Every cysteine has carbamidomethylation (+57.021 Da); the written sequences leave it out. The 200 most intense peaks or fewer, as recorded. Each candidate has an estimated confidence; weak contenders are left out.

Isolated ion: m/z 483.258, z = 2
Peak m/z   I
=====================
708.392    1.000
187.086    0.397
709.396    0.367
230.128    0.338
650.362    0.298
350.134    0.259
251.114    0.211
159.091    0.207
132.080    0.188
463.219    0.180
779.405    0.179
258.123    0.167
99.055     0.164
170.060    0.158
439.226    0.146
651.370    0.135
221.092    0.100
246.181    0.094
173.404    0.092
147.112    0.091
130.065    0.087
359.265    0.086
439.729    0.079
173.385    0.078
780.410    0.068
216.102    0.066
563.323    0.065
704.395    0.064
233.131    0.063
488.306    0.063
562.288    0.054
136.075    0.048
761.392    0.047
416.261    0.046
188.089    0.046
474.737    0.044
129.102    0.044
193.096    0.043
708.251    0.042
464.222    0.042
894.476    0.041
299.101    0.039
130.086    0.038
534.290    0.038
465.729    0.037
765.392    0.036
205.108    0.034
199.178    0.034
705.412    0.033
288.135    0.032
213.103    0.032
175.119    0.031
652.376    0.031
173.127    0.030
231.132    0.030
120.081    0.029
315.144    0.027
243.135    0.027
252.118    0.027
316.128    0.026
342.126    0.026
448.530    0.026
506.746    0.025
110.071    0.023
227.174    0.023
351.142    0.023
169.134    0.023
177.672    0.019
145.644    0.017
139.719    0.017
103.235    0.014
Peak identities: 147.112 = y1 +K | 246.181 = y2 +V | 359.265 = y3 +L | 488.306 = y4 +E | 708.392 = y6 +GY | 894.476 = y7 +W | 258.123 = b2 +AW | 315.144 = b3 +G | 129.102 = y1-18 | 130.086 = y1-17 | 439.226 = y7-17(2+) | 230.128 = a2 | 350.134 = GYE internal | 463.219 = GYEL internal | 136.075 = imm. Y | 159.091 = imm. W | 231.132 = a2 iso1 | 439.729 = y7-17(2+) iso1 | 464.222 = GYEL internal iso1 | 709.396 = y6 iso1
Possible sequences: {"AWGYELVK": 0.99}
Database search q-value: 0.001
Organism: Ferrimicrobium acidiphilum
Observed mass: 964.501 Da
Stretches of unproven order: none

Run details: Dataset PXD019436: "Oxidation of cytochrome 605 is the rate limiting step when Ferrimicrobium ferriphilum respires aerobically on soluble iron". In terms of species, the sample is from Ferrimicrobium acidiphilum DSM 19497. Recorded for this sample: run type: fraction series; strain: DSM 19497; material: cells; fraction: basic reverse phase fraction 10. Digestion enzyme: trypsin. MS/MS on Orbitrap Fusion, fragmentation by HCD.